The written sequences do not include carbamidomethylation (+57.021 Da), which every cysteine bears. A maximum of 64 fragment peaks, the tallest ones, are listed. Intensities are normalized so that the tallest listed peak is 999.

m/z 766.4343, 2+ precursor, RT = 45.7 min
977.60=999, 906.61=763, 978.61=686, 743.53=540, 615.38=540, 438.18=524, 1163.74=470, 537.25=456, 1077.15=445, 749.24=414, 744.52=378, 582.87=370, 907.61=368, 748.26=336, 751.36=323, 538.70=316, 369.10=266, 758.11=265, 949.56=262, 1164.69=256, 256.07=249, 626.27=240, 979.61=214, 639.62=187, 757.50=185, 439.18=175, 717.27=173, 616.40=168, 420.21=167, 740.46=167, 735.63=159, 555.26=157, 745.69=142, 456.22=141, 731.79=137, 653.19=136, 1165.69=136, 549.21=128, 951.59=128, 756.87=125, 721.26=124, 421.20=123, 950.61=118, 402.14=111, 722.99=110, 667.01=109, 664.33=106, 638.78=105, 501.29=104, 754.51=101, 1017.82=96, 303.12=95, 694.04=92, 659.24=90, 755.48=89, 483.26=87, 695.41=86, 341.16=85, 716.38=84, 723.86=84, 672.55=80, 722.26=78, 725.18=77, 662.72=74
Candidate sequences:
1. [Formyl]-NLLSVAYKNVVGAR, 0.90
Mods: formylation on the N-terminus
Monoisotopic mass: 1530.8518 Da
Explained intensity: 54%
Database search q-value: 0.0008
Neutral mass: 1530.854 Da
Residues the ladder does not order: G12-R14
What each peak is:
| m/z | ion |
|---|---|
| 256.07 | b2 |
| 303.12 | y3 |
| 341.16 | a3 |
| 369.10 | b3 |
| 402.14 | y4 |
| 438.18 | b4-H2O |
| 456.22 | b4 |
| 483.26 | y5-H2O |
| 501.29 | y5 |
| 537.25 | b5-H2O |
| 538.70 | y10^2 |
| 555.26 | b5 |
| 615.38 | y6 |
| 616.40 | y6 M+1 |
| 626.27 | b6 |
| 695.41 | y13^2 |
| 743.53 | y7 |
| 757.50 | precursor-H2O^2 |
| 906.61 | y8 |
| 907.61 | y8 M+1 |
| 977.60 | y9 |
| 978.61 | y9 M+1 |
| 1163.74 | y11 |
| 1164.69 | y11 M+1 |

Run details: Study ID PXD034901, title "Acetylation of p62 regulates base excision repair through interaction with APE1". This sample is of Homo sapiens origin. The study examines how acetylation of the autophagy adaptor p62 supports base excision repair through interaction with APE1. Proteins interacting with Flag-tagged acetylation-mimic p62 (K264Q) were purified from human cells and identified by LC-MS/MS. Experimental condition: material: cells; genotype: Flag-p62 K264Q (acetylation-mimic) expression; treatment: pull-down bait Flag-p62-K264Q; extract: Flag-M2 affinity purification. Proteins were subjected to digestion with trypsin. Instrument: LTQ Orbitrap Elite, CID. MS2 resolution: low (0.5 m/z tolerance).